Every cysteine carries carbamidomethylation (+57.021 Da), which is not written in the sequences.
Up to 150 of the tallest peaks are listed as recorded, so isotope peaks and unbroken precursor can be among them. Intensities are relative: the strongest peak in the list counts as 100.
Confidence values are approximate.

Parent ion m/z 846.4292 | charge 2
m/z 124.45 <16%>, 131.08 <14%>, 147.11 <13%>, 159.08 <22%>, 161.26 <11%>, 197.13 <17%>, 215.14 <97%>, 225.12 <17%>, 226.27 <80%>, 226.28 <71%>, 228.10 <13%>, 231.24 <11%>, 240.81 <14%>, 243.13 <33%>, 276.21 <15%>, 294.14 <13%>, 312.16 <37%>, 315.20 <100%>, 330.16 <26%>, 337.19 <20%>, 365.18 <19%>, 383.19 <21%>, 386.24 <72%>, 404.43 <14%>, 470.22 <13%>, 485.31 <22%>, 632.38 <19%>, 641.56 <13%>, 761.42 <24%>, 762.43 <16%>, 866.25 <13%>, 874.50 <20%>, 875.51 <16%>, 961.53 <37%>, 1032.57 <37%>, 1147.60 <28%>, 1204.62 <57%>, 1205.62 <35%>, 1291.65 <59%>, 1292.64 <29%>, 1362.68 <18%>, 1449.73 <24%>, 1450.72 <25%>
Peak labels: 131.08 (int(SA-CO)) | 147.11 (y1+) | 159.08 (int(SA)) | 215.14 (a2+) | 225.12 (b2-H2O+) | 243.13 (b2+) | 312.16 (b3-H2O+) | 315.20 (y3+) | 330.16 (b3+) | 383.19 (b4-H2O+) | 386.24 (y4+) | 470.22 (b5-H2O+) | 485.31 (y5+) | 632.38 (y6+) | 761.42 (y7+) | 762.43 (y7+ isotope) | 874.50 (y8+) | 875.51 (y8+ isotope) | 961.53 (y9+) | 1032.57 (y10+) | 1147.60 (y11+) | 1204.62 (y12+) | 1205.62 (y12+ isotope) | 1291.65 (y13+) | 1292.64 (y13+ isotope) | 1362.68 (y14+) | 1449.73 (y15+) | 1450.72 (y15+ isotope)
Hits: {"ELSASGDASIEFVAPAK": "almost certain, 99%"}
PTMs: none | Chemical formula: C74H118N18O27 | Monoisotopic mass: 1690.8414 Da | Precursor mass error: +1.5 ppm | Matched intensity: 73% | Precursor neutral mass: 1690.844 Da | Order taken from the database: E1-L2, P15-A16

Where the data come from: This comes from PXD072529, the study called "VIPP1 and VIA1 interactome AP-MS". The study's record names Synechocystis sp. PCC 6803 and Chlamydomonas reinhardtii. Recorded for this sample: extract: co-immunoprecipitation eluate, in-gel trypsin digest. Protein cleavage by trypsin. Peptide fragmentation: HCD.